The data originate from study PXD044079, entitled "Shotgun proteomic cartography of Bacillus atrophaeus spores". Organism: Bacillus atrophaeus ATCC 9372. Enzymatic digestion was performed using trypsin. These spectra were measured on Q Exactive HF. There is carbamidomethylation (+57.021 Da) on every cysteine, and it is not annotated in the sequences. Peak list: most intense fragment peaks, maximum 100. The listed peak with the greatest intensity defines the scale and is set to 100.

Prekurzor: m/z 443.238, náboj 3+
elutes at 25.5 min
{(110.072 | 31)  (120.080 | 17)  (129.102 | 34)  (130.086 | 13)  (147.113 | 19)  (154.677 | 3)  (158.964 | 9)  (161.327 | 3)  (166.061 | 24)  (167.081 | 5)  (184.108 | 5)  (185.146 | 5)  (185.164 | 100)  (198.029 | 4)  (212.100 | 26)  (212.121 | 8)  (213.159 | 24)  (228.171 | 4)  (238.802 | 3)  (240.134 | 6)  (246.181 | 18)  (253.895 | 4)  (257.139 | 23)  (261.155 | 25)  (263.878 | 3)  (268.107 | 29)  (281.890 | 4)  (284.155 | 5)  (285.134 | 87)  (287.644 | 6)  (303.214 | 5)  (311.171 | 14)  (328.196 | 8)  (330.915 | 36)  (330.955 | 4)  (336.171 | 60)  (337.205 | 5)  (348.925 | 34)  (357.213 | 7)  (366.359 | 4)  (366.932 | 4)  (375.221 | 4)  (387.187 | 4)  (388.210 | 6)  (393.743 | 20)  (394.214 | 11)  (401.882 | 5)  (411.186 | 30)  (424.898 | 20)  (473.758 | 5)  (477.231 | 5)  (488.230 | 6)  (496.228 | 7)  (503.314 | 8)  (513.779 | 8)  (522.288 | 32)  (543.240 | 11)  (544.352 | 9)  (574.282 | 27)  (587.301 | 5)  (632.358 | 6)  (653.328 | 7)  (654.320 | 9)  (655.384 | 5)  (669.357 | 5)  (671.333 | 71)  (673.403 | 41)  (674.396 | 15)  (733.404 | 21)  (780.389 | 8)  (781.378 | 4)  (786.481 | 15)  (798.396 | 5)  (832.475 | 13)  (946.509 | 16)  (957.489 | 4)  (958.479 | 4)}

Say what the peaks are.
m/z 110.072: imm H
m/z 120.080: imm F
m/z 129.102: y_1-H2O
m/z 130.086: y_1-NH3
m/z 147.113: y_1
m/z 228.171: y_2-H2O
m/z 246.181: y_2
m/z 257.139: a_2
m/z 285.134: b_2
m/z 311.171: PNV internal
m/z 357.213: y_3-H2O
m/z 375.221: y_3
m/z 387.187: EKE internal
m/z 394.214: y_10 3+
m/z 473.758: y_8 2+
m/z 488.230: TEKE internal
m/z 496.228: b_4
m/z 503.314: y_4
m/z 513.779: y_9-NH3 2+
m/z 522.288: y_9 2+
m/z 632.358: y_5
m/z 669.357: PNVTEK internal
m/z 733.404: y_6
m/z 832.475: y_7
m/z 946.509: y_8

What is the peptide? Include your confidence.
1) FHPNVTEKEVK 0.99